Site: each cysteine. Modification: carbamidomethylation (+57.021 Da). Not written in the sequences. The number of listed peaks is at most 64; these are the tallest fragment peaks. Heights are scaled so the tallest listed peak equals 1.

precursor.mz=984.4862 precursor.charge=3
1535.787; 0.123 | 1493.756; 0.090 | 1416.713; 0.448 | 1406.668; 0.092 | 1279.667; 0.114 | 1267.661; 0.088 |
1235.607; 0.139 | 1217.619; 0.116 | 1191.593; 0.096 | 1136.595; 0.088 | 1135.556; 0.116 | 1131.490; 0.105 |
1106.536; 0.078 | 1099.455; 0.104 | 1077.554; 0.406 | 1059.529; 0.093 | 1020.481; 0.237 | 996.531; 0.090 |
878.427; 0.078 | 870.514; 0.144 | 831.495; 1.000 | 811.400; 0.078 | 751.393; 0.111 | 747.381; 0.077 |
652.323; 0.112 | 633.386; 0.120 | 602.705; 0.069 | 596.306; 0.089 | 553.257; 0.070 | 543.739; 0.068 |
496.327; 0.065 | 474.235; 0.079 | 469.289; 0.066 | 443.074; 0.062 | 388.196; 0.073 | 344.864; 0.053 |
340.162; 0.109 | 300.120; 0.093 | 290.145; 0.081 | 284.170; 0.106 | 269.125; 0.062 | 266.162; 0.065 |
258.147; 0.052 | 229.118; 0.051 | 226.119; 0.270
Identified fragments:
y2-H2O 266.162
int(PGN) 269.125
y2 284.170
int(PQN) 340.162
y4 496.327
int(PGNFH) 553.257
y10^2+ 596.306
y5 633.386
b6 652.323
b7 751.393
y9 1077.554
y10 1191.593
y12 1416.713
Matches:
- VPGNFHVSTHSATAQPQNPDMTHVIHK with an M+1 precursor 90%
Calculated monoisotopic mass: 2949.4304 Da; Matched intensity: 31%; Backbone bonds with an ion: 8 of 26; Protein match: Endoplasmic reticulum-Golgi intermediate compartment protein 1 (ERGIC1, Q969X5); Residues: 126-152; Measured neutral mass: 2950.437 Da (M+1 peak); Residues the ladder does not order: V1-H6, S8-Q15, P16-Q17, P19-T22, V24-I25, H26-K27

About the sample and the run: The sample analysed here came from Homo sapiens. The sample: material: colon mucosa biopsy; clinical group: rheumatoid arthritis, gastrointestinal healthy; method: label-free LC-MS/MS, Q Exactive Plus, positive DDA. Protease: trypsin. MS2 fragmentation method: HCD.